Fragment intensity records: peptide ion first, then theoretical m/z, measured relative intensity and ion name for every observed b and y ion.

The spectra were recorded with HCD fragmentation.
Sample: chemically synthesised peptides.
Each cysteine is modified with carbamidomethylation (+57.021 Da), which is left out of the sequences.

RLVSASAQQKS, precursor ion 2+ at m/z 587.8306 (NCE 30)
234.145 390 y2
270.192 20 b2
307.685 20 b6++
343.203 80 b7++
362.203 110 y3
369.261 110 b3
407.233 110 b8++
456.293 30 b4
471.262 60 b9++
490.262 20 y4
509.780 20 y10++
527.330 150 b5
535.309 60 b10++
561.299 30 y5
614.362 240 b6
648.331 20 y6
685.399 500 b7
806.400 20 y8
813.458 859 b8
941.516 999 b9

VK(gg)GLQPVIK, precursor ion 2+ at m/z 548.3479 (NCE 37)
147.113 360 y1
260.197 380 y2
320.692 100 b5++
342.214 70 b2
359.265 40 y3
369.219 50 b6++
399.235 30 b3
456.318 949 y4
498.814 160 y8++
512.319 70 b4
584.377 60 y5
640.378 420 b5
697.461 80 y6
737.430 120 b6
754.482 999 y7
836.499 90 b7
949.583 20 b8
996.620 110 y8

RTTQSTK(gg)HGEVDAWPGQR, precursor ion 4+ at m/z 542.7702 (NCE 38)
175.119 90 y1
229.130 220 y4++
303.178 20 y2
359.204 20 b3
360.199 220 y3
457.252 999 y4
487.262 30 b4
527.773 50 b8++
556.284 60 b9++
574.294 20 b5
620.805 120 b10++
626.297 20 y11++
643.331 40 y5
670.339 50 b11++
671.324 30 y17+++
675.342 50 b6
727.853 170 b12++
763.371 160 b13++
917.480 30 b7
1054.539 10 b8

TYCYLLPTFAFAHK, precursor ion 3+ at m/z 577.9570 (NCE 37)
147.113 150 y1
265.118 350 b2
284.172 739 y2
355.209 400 y3
360.695 20 y6++
425.149 450 b3
459.745 250 y8++
502.277 420 y4
516.287 20 y9++
573.314 480 y5
588.212 120 b4
701.296 90 b5
720.383 569 y6
814.380 20 b6
821.430 450 y7
918.483 999 y8
1031.567 160 y9
1144.651 70 y10

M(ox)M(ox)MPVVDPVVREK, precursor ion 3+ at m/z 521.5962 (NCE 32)
147.113 40 y1
295.078 400 b2
315.700 10 y5++
364.227 999 y6++
421.740 120 y7++
426.119 370 b3
432.257 60 y3
471.274 30 y8++
520.809 20 y9++
523.171 60 b4
531.325 400 y4
569.335 310 y10++
622.240 440 b5
630.393 220 y5
634.855 90 y11++
721.308 60 b6
727.446 849 y6
836.335 80 b7
842.473 210 y7
941.541 110 y8
1040.610 20 y9
1137.663 20 y10

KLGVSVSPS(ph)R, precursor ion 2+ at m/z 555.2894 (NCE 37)
175.119 999 y1
242.186 727 b2
299.208 182 b3
398.276 363 b4
485.308 182 b5

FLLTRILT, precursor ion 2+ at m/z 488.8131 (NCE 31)
120.066 40 y1
261.160 220 b2
316.200 20 b5++
358.737 50 y6++
415.279 30 y7++
502.335 30 y4
603.382 250 y5
631.393 70 b5
716.466 999 y6
744.477 130 b6
829.551 190 y7
857.561 50 b7

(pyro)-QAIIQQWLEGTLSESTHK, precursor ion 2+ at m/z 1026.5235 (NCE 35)
147.113 170 y1
284.172 270 y2
296.160 310 b3
385.219 200 y3
409.245 999 b4
472.251 330 y4
537.303 509 b5
601.294 140 y5
665.362 509 b6
688.326 460 y6
801.410 290 y7
851.441 500 b7
902.458 180 y8
959.479 959 y9
1088.522 689 y10
1201.606 759 y11
1387.685 659 y12
1515.744 220 y13